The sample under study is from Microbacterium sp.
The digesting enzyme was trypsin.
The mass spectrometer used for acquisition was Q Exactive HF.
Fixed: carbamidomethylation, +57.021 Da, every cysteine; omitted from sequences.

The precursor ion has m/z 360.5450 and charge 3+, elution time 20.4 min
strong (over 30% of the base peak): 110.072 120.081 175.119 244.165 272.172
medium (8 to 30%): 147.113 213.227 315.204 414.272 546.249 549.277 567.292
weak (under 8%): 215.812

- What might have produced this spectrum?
  AGHTVTVVAPK - secure, 99%

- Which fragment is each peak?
  110.072 -> Imm-H; 147.113 -> y1; 244.165 -> y2; 272.172 -> y8+++; 315.204 -> y3; 414.272 -> y4; 549.277 -> b6-H2O; 567.292 -> b6